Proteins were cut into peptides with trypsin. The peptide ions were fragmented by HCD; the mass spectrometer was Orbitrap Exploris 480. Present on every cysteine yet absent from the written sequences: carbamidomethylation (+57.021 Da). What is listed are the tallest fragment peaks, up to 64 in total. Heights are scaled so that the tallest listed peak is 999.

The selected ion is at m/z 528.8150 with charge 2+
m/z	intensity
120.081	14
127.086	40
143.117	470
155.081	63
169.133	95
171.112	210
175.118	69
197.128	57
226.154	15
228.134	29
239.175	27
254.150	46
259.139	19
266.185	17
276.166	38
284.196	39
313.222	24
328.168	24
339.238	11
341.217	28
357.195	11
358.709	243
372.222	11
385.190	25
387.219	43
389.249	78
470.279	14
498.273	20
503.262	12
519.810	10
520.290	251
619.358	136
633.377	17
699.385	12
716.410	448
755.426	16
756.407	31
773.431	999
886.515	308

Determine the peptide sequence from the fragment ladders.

Precursor (2+) at m/z 528.8150: neutral mass 1055.615 Da.

y ladder, starting at 19.018 for water plus a proton, read from the C-terminus:
y1 175.118: +156.100 = R
y2 276.166: +101.048 = T
y3 389.249: +113.083 = L/I
y4 520.290: +131.041 = M
y5 619.358: +99.068 = V
y6 716.410: +97.052 = P
y7 773.431: +57.021 = G
y8 886.515: +113.084 = L/I
Delta (MH+ - last y): 170.11 = maybe A + V, or G + L/I; order not shown

Start at 1.007 (a proton) and follow the b series from the N-terminus:
b2 171.112: +170.105 = maybe A + V, or G + L/I; order not shown
b3 284.196: +113.084 = L/I
b4 341.217: +57.021 = G

Sequence with mass gaps: [170.105]LGPVMLTR. Leu and Ile weigh the same, so both are written L.

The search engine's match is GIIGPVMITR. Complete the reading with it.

170.105 Da is GI, whose residues add up to 170.106.
Total: 1055.616 Da calculated, 1055.615 Da from the precursor.

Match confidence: almost certain
Assignments: 175.12: y1, 276.17: y2, 389.25: y3, 520.29: y4, 619.36: y5, 716.41: y6, 358.71: y6++, 773.43: y7, 387.22: y7++, 886.52: y8, 171.11: b2, 284.20: b3, 341.22: b4, 259.14: y2-NH3, 372.22: y3-NH3, 503.26: y4-NH3, 699.39: y6-NH3, 755.43: y7-H2O, 756.41: y7-NH3, 266.19: b3-H2O, 143.12: a2, 313.22: a4, 519.81: p-H2O++, 127.09: int GP-CO, 155.08: int GP, 169.13: int PV-CO, 197.13: int PV, 254.15: int GPV, 328.17: int PVM, 385.19: int GPVM